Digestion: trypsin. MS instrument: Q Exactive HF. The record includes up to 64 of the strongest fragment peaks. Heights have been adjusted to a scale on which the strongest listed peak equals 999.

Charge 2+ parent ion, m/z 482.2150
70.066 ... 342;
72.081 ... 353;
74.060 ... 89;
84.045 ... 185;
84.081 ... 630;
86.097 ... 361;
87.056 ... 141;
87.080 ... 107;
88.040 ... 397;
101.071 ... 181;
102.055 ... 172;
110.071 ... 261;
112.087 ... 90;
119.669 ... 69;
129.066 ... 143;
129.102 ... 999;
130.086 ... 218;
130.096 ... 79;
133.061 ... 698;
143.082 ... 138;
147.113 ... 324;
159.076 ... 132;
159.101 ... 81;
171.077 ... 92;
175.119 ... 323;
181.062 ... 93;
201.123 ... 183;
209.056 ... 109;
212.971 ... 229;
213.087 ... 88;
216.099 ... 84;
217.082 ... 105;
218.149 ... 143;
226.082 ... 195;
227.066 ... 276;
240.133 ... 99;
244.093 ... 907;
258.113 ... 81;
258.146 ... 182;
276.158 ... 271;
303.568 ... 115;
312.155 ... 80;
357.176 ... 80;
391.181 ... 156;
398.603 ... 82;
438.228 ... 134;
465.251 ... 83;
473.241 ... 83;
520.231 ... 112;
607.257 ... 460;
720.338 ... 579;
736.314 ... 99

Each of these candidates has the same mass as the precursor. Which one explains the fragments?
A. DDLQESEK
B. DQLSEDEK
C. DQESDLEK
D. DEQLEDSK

DQLSEDEK, labeled B. Matches among the b and y ions: 2 for A, 8 for B, 4 for C and 1 for D.

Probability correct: 99%
Identified fragments:
y1-H2O: 129.102
b2: 244.093
imm K-NH3: 84.081
y6: 720.338
y5: 607.257
a1: 88.040
imm L/I: 86.097
y1: 147.113
b2-NH3: 227.066
y2: 276.158
y1-NH3: 130.086
b2-H2O: 226.082
imm E-H2O: 84.045
y2-H2O: 258.146
imm Q: 101.071
imm E: 102.055
y3: 391.181
y4: 520.231
a2: 216.099
b3: 357.176